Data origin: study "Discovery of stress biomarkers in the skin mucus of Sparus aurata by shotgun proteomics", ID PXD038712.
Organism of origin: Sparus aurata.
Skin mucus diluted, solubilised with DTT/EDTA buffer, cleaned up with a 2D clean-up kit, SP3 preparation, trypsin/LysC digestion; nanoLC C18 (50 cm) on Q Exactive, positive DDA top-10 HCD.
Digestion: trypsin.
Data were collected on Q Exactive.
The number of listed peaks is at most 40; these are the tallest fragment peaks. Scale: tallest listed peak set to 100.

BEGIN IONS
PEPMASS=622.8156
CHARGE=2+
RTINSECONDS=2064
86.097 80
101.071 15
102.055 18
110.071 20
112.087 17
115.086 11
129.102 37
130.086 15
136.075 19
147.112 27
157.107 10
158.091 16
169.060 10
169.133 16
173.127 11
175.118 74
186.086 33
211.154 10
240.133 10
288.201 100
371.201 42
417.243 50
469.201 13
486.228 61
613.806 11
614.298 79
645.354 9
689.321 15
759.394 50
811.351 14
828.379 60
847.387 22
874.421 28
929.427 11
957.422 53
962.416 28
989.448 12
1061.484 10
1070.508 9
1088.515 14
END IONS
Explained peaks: 175.12 (y1) | 288.20 (y2) | 417.24 (y3) | 759.39 (y6) | 874.42 (y7) | 989.45 (y8) | 1088.52 (y9) | 371.20 (b3) | 486.23 (b4) | 828.38 (b7) | 957.42 (b8) | 1070.51 (b9) | 157.11 (y1-18) | 158.09 (y1-17) | 469.20 (b4-17) | 811.35 (b7-17) | 929.43 (a8) | 613.81 (precursor-18(2+)) | 614.30 (precursor-17(2+)) | 86.10 (immonium L/I) | 102.06 (immonium E) | 112.09 (immonium R-17)
First choice: RVDDLNDEIR (near certain, 99%)
Modified residues: none
Elemental formula: C50H85N17O20
Calculated monoisotopic mass: 1243.6157 Da
Error: +0.8 ppm
Explained intensity: 72%
Bonds covered: 7 of 9
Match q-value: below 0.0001
Taxon: Sparus aurata
Measured neutral mass: 1243.617 Da
Residues the ladder does not order: L5-D7